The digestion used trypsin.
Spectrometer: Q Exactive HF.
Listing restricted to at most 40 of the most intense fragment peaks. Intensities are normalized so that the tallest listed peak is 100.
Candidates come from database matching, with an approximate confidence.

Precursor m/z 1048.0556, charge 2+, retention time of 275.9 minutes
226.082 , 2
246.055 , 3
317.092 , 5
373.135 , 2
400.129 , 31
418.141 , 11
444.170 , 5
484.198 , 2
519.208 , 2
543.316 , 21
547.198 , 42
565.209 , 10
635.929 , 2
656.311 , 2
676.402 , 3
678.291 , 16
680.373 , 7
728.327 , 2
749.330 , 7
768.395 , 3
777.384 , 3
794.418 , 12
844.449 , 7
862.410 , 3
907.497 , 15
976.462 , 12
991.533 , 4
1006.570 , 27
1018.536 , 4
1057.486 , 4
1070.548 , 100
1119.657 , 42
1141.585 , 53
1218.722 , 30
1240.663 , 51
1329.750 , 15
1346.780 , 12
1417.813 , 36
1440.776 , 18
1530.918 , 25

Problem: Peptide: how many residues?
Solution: The peptide has 19 residues.

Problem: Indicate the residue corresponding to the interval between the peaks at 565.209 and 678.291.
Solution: Between the peaks lies a gap of 113.082, matching leucine or isoleucine (L/I), for which the residue mass is 113.084.

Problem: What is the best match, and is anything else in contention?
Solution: (fo)-GC(cam)ATFLAQVIVLNHPGEIK
Posterior probability: 85%

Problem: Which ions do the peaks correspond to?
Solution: 547.198 b5-H2O | 1119.657 y10 | 1417.813 y13 | 400.129 b4-H2O | 1218.722 y11 | 1006.570 y9 | 1530.918 y14 | 543.316 y5 | 678.291 b6 | 907.497 y8 | 1329.750 y12-NH3 | 976.462 b9 | 1346.780 y12 | 794.418 y7 | 418.141 b4 | 565.209 b5 | 749.330 b7 | 680.373 y6 | 317.092 b3 | 768.395 b14-NH3++ | 246.055 b2 | 777.384 y7-NH3

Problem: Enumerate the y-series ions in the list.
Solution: y5, y6, y7, y8, y9, y10, y11, y12, y13 and y14.

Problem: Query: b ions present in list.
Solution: b2, b3, b4, b5, b6, b7 and b9.